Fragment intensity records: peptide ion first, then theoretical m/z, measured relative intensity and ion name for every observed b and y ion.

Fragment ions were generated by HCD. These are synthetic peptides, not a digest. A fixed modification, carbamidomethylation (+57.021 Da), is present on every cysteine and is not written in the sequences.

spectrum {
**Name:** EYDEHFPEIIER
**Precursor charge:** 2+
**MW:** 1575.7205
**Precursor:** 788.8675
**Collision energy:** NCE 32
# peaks
175.119 (1400) (y1)
417.246 (300) (y3)
520.780 (1000) (y8(2+))
530.330 (800) (y4)
585.301 (500) (y9(2+))
642.815 (500) (y10(2+))
674.242 (1600) (b5)
724.346 (400) (y11(2+))
756.425 (9999) (y6)
821.310 (1500) (b6)
903.493 (5200) (y7)
1040.552 (1400) (y8)
1047.405 (400) (b8)
1169.595 (600) (y9)
1284.622 (800) (y10)
}

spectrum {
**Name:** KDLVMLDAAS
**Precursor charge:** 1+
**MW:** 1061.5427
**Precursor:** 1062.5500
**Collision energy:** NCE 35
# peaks
177.087 (200) (y2)
244.129 (9999) (b2)
357.213 (7499) (b3)
363.151 (200) (y4)
456.282 (7201) (b4)
476.235 (200) (y5)
587.322 (6498) (b5)
607.276 (300) (y6)
700.406 (4799) (b6)
815.433 (3899) (b7)
886.470 (2500) (b8)
957.507 (1999) (b9)
}

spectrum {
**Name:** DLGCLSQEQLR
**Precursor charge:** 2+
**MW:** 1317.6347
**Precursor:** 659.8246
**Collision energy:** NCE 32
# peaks
175.119 (1500) (y1)
229.118 (3501) (b2)
286.140 (1100) (b3)
288.203 (900) (y2)
416.262 (1500) (y3)
446.170 (1100) (b4)
517.258 (300) (y8(2+))
545.304 (1899) (y4)
559.254 (300) (b5)
673.363 (2300) (y5)
760.395 (9999) (y6)
873.479 (5297) (y7)
1033.510 (1100) (y8)
1090.531 (3798) (y9)
}

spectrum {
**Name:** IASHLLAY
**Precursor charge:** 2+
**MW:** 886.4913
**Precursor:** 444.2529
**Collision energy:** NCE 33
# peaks
182.081 (9999) (y1)
185.128 (1100) (b2)
253.118 (2600) (y2)
261.655 (300) (b5(2+))
409.219 (6601) (b4)
522.303 (8398) (b5)
616.345 (200) (y5)
635.388 (2099) (b6)
703.377 (400) (y6)
706.425 (900) (b7)
774.414 (600) (y7)
}